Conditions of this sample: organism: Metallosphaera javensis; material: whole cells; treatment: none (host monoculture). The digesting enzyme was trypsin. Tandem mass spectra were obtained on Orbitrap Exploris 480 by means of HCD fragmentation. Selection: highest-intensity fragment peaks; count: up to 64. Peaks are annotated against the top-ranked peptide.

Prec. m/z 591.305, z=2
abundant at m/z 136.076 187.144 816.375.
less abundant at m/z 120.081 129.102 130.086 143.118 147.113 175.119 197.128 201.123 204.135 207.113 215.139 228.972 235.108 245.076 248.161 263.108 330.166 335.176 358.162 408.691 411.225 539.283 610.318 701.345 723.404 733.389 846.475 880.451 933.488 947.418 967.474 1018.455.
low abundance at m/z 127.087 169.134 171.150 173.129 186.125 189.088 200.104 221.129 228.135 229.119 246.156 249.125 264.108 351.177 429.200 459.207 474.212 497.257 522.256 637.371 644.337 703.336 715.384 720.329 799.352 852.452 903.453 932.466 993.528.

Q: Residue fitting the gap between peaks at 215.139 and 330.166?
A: That is a gap of 115.027, so it matches aspartate (D) (residue mass 115.027).

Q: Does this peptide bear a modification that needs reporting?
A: No modification to report.

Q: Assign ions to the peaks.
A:
ion	m/z
y1	147.113
y2	248.161
y3	411.225
y4	539.283
y5	610.318
y6	723.404
y7	852.452
y8	967.474
b2	215.139
b3	330.166
b4	459.207
y1-H2O	129.102
y1-NH3	130.086
y4-NH3	522.256
b2-H2O	197.128
a2	187.144
int AQ	200.104
int LD-CO	201.123
int LD	229.119
int DE	245.076
int LDE	358.162
int DEIA	429.200
immonium Y	136.076

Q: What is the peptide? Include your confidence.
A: TLDEIAQYTK
Certainty: 99%

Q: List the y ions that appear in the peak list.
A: y1, y2, y3, y4, y5, y6, y7 and y8.

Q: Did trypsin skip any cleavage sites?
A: No site was missed.

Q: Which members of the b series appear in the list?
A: b2, b3 and b4.

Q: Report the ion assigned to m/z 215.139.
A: Ion b2 is the peak at m/z 215.139: the first 2 residues (TL), charge 1+.